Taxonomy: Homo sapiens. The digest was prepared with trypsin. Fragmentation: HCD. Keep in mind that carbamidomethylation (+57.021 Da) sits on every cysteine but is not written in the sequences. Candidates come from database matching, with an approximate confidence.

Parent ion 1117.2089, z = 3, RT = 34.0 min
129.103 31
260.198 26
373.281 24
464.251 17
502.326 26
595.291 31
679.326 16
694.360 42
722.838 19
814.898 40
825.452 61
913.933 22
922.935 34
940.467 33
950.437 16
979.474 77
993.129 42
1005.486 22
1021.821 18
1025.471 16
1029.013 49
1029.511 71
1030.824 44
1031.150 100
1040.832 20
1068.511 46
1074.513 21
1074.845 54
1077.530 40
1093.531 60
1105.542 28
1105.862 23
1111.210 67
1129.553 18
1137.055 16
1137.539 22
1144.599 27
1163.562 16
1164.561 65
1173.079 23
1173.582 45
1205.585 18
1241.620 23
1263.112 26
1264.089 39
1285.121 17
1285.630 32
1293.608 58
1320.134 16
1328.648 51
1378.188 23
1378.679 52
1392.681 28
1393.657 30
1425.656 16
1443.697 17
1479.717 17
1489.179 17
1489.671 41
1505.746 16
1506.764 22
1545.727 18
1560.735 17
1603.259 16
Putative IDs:
  KTYAMVSSHSAGHSLASELVESHDGHEEIIK (0.99)
Chemical formula: C143H225N41O50S
Mass error: +0.1 ppm
Bond coverage: 22 of 30
Source protein: Tuftelin (TUFT1, Q9NNX1)
Protein positions: 49-79
Assignments: y1-18 (129.103), y2 (260.198), y3 (373.281), b4 (464.251), y4 (502.326), b5 (595.291), b13(2+) (679.326), b6 (694.360), b14(2+) (722.838), b16(2+) (814.898), y7 (825.452), b18-18(2+) (913.933), b18(2+) (922.935), y8 (940.467), b19(2+) (979.474), b9 (1005.486), b20(2+) (1029.013), b20(2+) iso1 (1029.511), y29(3+) (1040.832), b10-18 (1074.513), y9 (1077.530), b21(2+) (1093.531), p-18(3+) (1111.210), y21(2+) (1129.553), b22(2+) (1137.055), b11 (1163.562), y10 (1164.561), y22(2+) (1173.079), y22(2+) iso1 (1173.582), b23(2+) (1205.585), y23(2+) (1241.620), b24(2+) (1263.112), y24(2+) (1285.121), y24(2+) iso1 (1285.630), y11 (1293.608), y25-17(2+) (1320.134), y25(2+) (1328.648), y26(2+) (1378.188), y26(2+) iso1 (1378.679), y12 (1392.681), y27(2+) (1443.697), b28(2+) (1489.179), b28(2+) iso1 (1489.671), y13 (1505.746), b29(2+) (1545.727), y29(2+) (1560.735)